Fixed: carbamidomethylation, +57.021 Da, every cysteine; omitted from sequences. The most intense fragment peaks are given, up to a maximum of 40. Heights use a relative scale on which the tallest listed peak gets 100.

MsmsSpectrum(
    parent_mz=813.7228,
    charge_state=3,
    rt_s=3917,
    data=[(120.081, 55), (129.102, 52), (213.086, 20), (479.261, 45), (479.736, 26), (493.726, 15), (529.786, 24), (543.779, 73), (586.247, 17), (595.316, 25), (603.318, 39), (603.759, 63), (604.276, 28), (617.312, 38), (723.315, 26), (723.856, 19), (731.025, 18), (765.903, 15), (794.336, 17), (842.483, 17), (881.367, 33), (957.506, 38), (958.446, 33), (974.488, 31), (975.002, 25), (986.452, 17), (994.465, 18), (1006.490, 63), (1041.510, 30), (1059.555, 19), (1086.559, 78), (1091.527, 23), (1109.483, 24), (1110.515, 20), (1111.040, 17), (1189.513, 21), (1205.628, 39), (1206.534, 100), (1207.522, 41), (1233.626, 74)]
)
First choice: KLRFPAEDEFPDLSAHNNHMA (99%)
Error: +1.2 ppm; Intensity explained: 58%; Backbone bonds with an ion: 10 of 20; Stretches of unproven order: K1-E7, A15-H16, H19-A21
Peak assignments: 120.081 immonium F; 213.086 int PD; 479.261 b8++; 543.779 b9++; 586.247 y5; 603.759 y11++; 617.312 b10++; 794.336 y7; 842.483 b7; 881.367 y8; 957.506 b8; 994.465 y9; 1041.510 b18++; 1086.559 b9; 1109.483 y10; 1189.513 y11-NH3; 1205.628 a10; 1206.534 y11; 1233.626 b10

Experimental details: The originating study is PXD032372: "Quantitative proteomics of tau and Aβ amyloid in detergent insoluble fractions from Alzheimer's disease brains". Taxonomy: Homo sapiens. Sample details: material: frontal cortex; clinical group: Alzheimer's disease. The protein sample was treated with Lys-N for digestion. The instrument was Orbitrap Eclipse, and the fragmentation method was HCD.